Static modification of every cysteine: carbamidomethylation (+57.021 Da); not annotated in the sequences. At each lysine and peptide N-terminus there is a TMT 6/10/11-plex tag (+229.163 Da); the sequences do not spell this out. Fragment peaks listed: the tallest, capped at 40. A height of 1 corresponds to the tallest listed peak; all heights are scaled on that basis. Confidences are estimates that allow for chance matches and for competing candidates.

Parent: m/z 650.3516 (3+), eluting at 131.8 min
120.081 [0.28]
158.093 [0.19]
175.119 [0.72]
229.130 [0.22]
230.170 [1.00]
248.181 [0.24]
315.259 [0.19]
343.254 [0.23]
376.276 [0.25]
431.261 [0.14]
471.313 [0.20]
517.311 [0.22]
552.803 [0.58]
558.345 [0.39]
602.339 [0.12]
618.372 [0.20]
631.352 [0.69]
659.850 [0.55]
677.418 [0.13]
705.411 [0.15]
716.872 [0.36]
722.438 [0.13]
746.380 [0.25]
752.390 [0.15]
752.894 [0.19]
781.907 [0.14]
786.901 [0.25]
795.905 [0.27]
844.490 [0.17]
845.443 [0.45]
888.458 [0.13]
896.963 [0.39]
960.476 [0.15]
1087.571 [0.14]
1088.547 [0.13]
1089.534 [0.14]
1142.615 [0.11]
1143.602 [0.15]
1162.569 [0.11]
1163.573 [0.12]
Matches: {"LQSFRQDVDNASLAR": "almost certain"}
Molecular formula: C80[13C]4H138N25[15N]O27 | Calculated monoisotopic mass: 1948.0329 Da | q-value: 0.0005 | Source protein: Vimentin (VIM, P08670) | Protein positions: 203-217 | Measured neutral mass: 1948.033 Da
Explained peaks:
| m/z | ion |
|---|---|
| 175.119 | y(1) +R |
| 517.311 | y(5) |
| 631.352 | y(6) +N |
| 746.380 | y(7) +D |
| 845.443 | y(8) +V |
| 960.476 | y(9) +D |
| 343.254 | b(1) +L |
| 471.313 | b(2) +Q |
| 558.345 | b(3) +S |
| 705.411 | b(4) +F |
| 431.261 | b(5) 2+ +R |
| 552.803 | b(7) 2+ +QD |
| 602.339 | b(8) 2+ +V |
| 659.850 | b(9) 2+ +D |
| 716.872 | b(10) 2+ +N |
| 752.390 | b(11) 2+ +A |
| 795.905 | b(12) 2+ +S |
| 158.093 | y(1)-NH3 |
| 229.130 | y(2)-NH3 |
| 844.490 | b(5)-NH3 |
| 1087.571 | b(7)-NH3 |
| 786.901 | b(12)-H2O 2+ |
| 315.259 | a(1) |
| 677.418 | a(4) |
| 120.081 | immonium F |
| 230.170 | intact tag |
| 752.894 | b(11) 2+ isotope |

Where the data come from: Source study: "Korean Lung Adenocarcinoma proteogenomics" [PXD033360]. Sample organism: Homo sapiens. The sample: material: lung tissue; clinical group: never-smoker lung adenocarcinoma without EGFR or ALK alteration; extract: tryptic peptides, high-pH reversed-phase fraction, global proteome; fraction: 22. The peptides result from digestion with trypsin. MS/MS on Q Exactive, fragmentation by HCD.